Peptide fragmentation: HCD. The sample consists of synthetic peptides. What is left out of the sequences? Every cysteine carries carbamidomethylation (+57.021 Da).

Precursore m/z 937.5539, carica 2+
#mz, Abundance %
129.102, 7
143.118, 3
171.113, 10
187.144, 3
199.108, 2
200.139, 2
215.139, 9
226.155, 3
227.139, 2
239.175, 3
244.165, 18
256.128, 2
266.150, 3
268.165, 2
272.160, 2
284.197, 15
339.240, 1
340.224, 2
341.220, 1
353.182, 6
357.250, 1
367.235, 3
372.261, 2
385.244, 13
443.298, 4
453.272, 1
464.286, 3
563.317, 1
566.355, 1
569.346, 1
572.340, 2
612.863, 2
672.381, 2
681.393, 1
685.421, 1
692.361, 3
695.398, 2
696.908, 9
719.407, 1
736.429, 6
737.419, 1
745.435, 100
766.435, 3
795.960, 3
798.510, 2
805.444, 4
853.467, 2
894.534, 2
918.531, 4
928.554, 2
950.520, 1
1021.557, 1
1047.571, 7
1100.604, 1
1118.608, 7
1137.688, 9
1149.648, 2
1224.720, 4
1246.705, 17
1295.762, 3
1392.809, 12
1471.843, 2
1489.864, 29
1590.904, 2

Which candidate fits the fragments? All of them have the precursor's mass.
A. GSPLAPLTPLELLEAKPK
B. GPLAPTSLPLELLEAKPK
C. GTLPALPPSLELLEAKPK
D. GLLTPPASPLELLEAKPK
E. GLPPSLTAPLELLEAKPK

Option: D; peptide: GLLTPPASPLELLEAKPK. Compare the matched b and y ions: 9 for A, 10 for B, 9 for C, 21 for D and 11 for E.

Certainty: high, 99%
Interpreted peaks:
745.435	y14++
1489.864	y14
244.165	y2
284.197	b3
385.244	b4
1392.809	y13
171.113	b2
215.139	internal LT
696.908	y13++
1137.688	y10
129.102	y1-H2O
353.182	internal PPAS
736.429	y14-H2O++
1224.720	y11
443.298	y4
226.155	y2-H2O
367.235	b4-H2O
143.118	a2
1295.762	y12
795.960	y15++
266.150	internal PPA
464.286	b5-H2O
187.144	internal LT-CO
200.139	internal AK
372.261	y3
798.510	y7
612.863	y11++
695.398	internal PLELLE
256.128	internal PAS
1590.904	y15
572.340	y5
1471.843	y14-H2O
227.139	y2-NH3
928.554	precursor-H2O++
199.108	internal TP
566.355	internal PLELL
453.272	internal PLEL
685.421	y6
563.317	internal PPASPL
719.407	b8-H2O
737.419	b8
357.250	a4
569.346	y10++